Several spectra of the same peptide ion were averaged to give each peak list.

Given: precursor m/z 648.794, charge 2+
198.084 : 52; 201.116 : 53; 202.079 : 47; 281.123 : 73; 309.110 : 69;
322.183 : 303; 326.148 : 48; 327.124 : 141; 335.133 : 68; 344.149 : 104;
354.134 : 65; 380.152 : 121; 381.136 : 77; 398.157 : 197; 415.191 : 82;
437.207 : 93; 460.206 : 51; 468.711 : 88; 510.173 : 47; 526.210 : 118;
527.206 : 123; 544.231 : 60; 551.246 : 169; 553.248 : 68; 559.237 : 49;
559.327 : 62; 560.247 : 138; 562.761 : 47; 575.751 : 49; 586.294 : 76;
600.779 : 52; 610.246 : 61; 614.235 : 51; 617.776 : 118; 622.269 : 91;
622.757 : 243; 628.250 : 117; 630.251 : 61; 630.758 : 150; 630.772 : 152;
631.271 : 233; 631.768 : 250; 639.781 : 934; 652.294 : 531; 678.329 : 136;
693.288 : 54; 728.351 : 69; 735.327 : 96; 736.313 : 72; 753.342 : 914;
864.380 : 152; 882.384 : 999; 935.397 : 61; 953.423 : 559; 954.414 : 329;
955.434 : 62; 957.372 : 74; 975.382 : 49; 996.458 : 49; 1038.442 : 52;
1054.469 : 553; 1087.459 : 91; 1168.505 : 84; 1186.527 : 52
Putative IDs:
1) QNTAETTNDFR, almost certain
Modifications: none
Monoisotopic mass: 1295.5742 Da
Share of listed intensity explained: 69%
Peak identities: 882.384 [y7] | 639.781 [parent-18(2+)] | 753.342 [y6] | 953.423 [y8] | 1054.469 [y9] | 652.294 [y5] | 954.414 [y8 iso1] | 322.183 [y2] | 398.157 [b4-17] | 551.246 [y4] | 864.380 [y7-18] | 327.124 [b3-17] | 527.206 [b5-17] | 526.210 [b5-18] | 628.250 [b6-17] | 344.149 [b3] | 735.327 [y6-18] | 437.207 [y3] | 468.711 [y8-17(2+)] | 1168.505 [y10] | 415.191 [b4] | 957.372 [b9-18] | 736.313 [y6-17] | 935.397 [y8-18] | 544.231 [b5] | 575.751 [y10-18(2+)] | 975.382 [b9] | 326.148 [b3-18]

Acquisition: The sample material stems from Zea mays. Spectra were acquired by CID fragmentation.